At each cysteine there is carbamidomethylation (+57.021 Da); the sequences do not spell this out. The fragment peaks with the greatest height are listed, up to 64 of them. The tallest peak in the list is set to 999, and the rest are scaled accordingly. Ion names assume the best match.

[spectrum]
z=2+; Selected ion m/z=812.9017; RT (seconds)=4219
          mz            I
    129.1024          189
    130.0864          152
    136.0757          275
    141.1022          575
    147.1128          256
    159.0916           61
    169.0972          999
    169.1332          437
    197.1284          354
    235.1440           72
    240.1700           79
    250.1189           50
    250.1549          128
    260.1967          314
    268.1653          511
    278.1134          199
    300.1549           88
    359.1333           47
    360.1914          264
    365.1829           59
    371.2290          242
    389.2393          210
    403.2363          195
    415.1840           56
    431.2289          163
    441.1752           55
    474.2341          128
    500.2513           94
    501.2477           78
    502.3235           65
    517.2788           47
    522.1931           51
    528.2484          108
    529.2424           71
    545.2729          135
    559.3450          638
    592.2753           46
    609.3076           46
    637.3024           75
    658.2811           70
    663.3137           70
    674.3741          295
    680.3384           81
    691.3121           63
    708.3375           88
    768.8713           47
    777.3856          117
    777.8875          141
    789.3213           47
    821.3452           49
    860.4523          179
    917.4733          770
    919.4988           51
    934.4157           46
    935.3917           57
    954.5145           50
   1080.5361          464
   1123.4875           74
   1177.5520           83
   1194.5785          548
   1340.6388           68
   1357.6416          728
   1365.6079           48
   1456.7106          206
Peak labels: y1 +K 147.11, y2 +I 260.20, y3 +E 389.24, y4 +I 502.32, y5 +G 559.35, y6 +D 674.37, y7 +W 860.45, y8 +G 917.47, y9 +Y 1080.54, y10 +N 1194.58, y11 +Y 1357.64, y12 +V 1456.71, y13 2+ +P 777.39, b2 +AP 169.10, b3 +V 268.17, b4 +Y 431.23, b5 +N 545.27, b6 +Y 708.34, b10 1123.49, b12 +IE 1365.61, y1-H2O 129.10, y1-NH3 130.09, y3-H2O 371.23, y10-NH3 1177.55, y13-NH3 2+ 768.87, b3-H2O 250.15, b5-NH3 528.25, b6-NH3 691.31, b8-NH3 934.42, a2 141.10, a3 240.17, a4 403.24, a5 517.28, a6 680.34, int. PV-CO 169.13, int. PV 197.13, int. YN-CO 250.12, int. YN 278.11, int. GIE 300.15, int. GWD 359.13, int. PVY 360.19, int. DGIE 415.18, int. YNY 441.18, int. PVYN 474.23, int. PVYNY 637.30, imm. Y 136.08, imm. W 159.09, y13 2+ isotope 777.89
Putative IDs:
* APVYNYGWDGIEIK (99%)
Calculated mass: 1623.7933 Da; Precursor mass error: -2.7 ppm; Share of listed intensity explained: 92%; Cleavages seen: 13 of 13; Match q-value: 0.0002; Source protein: non-reducing end alpha-L-arabinofuranosidase (PBR_2496, D8DZD6); Protein's organism: Segatella baroniae

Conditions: Sample species: Segatella baroniae B14. Recorded for this sample: strain: B14; material: cells; medium: M2-B. Peptides were produced with trypsin as the protease. Spectra were acquired by HCD fragmentation; the instrument was Q Exactive HF.